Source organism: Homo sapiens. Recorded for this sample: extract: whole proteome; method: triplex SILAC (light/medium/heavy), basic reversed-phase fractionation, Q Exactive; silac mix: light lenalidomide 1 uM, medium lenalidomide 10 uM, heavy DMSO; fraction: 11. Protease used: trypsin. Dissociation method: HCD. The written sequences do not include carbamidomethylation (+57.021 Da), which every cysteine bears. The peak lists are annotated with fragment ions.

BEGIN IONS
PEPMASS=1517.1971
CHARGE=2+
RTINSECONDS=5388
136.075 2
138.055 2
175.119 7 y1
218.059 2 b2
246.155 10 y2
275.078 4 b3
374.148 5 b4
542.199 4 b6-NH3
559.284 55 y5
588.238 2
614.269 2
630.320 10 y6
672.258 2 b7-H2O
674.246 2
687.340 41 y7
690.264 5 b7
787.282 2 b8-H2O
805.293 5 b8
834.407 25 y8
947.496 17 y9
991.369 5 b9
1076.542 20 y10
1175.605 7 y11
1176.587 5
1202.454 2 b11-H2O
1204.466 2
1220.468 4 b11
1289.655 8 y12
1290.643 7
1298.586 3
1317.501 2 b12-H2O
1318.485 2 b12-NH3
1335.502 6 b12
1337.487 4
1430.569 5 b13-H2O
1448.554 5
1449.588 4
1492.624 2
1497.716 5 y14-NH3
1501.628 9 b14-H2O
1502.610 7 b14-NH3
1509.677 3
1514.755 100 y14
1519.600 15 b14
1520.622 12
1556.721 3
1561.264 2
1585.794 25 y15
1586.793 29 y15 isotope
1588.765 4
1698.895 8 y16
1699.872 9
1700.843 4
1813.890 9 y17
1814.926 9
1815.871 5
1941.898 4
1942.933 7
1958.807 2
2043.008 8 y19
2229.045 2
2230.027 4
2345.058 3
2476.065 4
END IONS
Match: GCGVGQMDWTQDLAPQNVELFGAPSEAR
Assignment confidence: secure
Modifications: only the fixed ones | Calculated mass: 3032.3757 Da | Intensity explained: 80% | Organism: Homo sapiens | Precursor neutral mass: 3032.380 Da | Residues the ladder does not order: G1-C2, G5-M7, T10-Q11, P15-Q16, P24-E26